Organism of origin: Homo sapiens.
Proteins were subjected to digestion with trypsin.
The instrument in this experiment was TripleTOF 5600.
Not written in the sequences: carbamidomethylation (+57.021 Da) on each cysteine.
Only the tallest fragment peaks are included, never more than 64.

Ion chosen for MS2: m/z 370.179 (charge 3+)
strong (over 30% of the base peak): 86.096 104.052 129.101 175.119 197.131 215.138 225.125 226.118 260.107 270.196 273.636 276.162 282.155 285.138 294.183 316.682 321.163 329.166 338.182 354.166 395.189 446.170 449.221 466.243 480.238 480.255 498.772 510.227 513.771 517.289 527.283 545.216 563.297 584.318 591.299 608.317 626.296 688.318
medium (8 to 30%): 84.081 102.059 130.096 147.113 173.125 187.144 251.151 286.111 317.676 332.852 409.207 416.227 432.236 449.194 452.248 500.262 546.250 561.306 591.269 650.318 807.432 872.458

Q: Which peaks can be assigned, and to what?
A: y_1 +R at 175.119; y_2 +Y at 338.182; y_3 +Q at 466.243; y_4 +P at 563.297; y_4^2 at 282.155; y_5 +S at 650.318; b_5 at 546.250; y_3-NH3 at 449.221; y_4-NH3^2 at 273.636; b_2-H2O at 225.125; b_3-H2O at 354.166; a_2 at 215.138; imm L/I at 86.096

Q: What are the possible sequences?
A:
* EIESSPQYR, near certain

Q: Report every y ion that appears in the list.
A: y1, y2, y3, y4 and y5.

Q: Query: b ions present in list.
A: b5.

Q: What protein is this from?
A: Ataxin-2-like protein (ATXN2L, Q8WWM7), residues 302 to 310.

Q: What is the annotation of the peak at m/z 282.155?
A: You are looking at y_4^2 at m/z 282.155, which corresponds to the last 4 residues (PQYR), charge 2+.